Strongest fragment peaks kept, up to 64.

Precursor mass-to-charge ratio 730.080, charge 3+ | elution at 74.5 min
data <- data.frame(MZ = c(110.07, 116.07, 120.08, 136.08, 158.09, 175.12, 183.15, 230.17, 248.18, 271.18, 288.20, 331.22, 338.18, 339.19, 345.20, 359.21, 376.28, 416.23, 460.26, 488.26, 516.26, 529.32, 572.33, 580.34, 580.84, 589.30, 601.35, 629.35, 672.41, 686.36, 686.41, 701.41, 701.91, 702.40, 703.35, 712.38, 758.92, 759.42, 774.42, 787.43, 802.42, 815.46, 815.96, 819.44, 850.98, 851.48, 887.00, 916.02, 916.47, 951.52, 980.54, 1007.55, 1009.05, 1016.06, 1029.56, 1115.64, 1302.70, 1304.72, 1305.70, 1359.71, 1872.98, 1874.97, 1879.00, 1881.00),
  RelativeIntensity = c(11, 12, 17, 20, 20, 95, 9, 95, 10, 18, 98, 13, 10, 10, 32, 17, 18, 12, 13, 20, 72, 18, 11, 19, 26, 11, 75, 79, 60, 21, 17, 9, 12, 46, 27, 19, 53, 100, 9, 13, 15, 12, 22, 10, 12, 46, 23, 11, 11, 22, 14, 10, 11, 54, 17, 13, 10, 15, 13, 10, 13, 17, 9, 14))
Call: (tmt)-EETNVK(tmt)LEDLAAEIR
How sure: 99%
Modified residues: a TMT 6/10/11-plex tag on the N-terminus and a TMT 6/10/11-plex tag on K6
Share of listed intensity explained: 43%
Cleavages seen: 13 of 14
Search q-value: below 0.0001
From protein: histidine--tRNA ligase (HisRS, Q8IQX8)
Neutral mass: 2187.218 Da
Ion assignments:
158.09	y1-NH3
175.12	y1
230.17	tag ion
271.18	y2-NH3
288.20	y2
331.22	a1
359.21	b1
460.26	a2
488.26	b2
580.34	b6 2+
580.84	b6 2+ 13C
589.30	b3
672.41	y6
701.41	b8 2+
701.91	b8 2+ 13C
703.35	b4
758.92	b9 2+
774.42	a5
787.43	y7
802.42	b5
815.46	b10 2+
815.96	b10 2+ 13C
850.98	b11 2+
916.47	y8
1029.56	y9

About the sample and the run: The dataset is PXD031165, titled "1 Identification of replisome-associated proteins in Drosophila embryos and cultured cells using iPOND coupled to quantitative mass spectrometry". Taxonomy: Drosophila melanogaster. The sample: extract: iPOND streptavidin pull-down of EdU-labelled nascent chromatin; multiplexed conditions: EdU pulse and thymidine chase replicates. Protease used: trypsin. The method of fragmentation was HCD.